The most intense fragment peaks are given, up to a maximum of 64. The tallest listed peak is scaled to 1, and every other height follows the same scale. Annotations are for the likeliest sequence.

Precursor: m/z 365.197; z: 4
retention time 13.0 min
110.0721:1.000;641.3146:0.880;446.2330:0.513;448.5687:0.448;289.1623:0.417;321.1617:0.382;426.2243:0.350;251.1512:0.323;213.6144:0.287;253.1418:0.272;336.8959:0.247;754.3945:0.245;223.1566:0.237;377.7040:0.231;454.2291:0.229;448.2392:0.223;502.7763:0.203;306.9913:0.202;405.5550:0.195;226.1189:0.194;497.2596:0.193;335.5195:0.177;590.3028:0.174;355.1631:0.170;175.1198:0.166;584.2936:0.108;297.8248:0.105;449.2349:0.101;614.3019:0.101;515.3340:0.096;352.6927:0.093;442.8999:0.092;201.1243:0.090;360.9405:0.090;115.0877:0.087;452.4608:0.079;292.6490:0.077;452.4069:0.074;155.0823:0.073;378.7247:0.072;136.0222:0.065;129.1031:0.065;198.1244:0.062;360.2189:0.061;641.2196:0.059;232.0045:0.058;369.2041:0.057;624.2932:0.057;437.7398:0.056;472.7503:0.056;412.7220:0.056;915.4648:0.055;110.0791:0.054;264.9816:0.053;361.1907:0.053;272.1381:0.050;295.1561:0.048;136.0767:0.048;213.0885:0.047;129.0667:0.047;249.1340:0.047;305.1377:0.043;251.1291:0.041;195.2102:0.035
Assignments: 175.1198 [y1 +R] | 289.1623 [y2 +N] | 426.2243 [y3 +H] | 213.6144 [y3^2] | 497.2596 [y4 +A] | 249.1340 [y4^2] | 584.2936 [y5 +S] | 292.6490 [y5^2] | 641.3146 [y6 +G] | 321.1617 [y6^2] | 754.3945 [y7 +I] | 377.7040 [y7^2] | 446.2330 [y8^2 +H] | 297.8248 [y8^3] | 502.7763 [y9^2 +L] | 335.5195 [y9^3] | 226.1189 [b2 +PQ] | 355.1631 [b3 +E] | 454.2291 [b4 +V] | 352.6927 [b6^2 +LH] | 437.7398 [b8^2 +IG] | 272.1381 [y2-NH3] | 624.2932 [y6-NH3] | 472.7503 [b9-NH3^2] | 198.1244 [a2] | 360.9405 [prec-NH3^4] | 223.1566 [int. LH-CO] | 251.1512 [int. LH] | 110.0721 [Imm-H] | 361.1907 [prec-NH3^4+i]
Peptide matches: {"PQEVLHIGSAHNR": 0.99}
Chemical formula: C62H100N22O19; Monoisotopic mass: 1456.7535 Da; Intensity explained: 67%; Bond coverage: 11 of 12; Source protein: PDZ and LIM domain protein 1 (PDLIM1, O00151); Residues the ladder does not order: P1-Q2

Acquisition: Sample source (organism): Homo sapiens. Method used for fragmentation: HCD.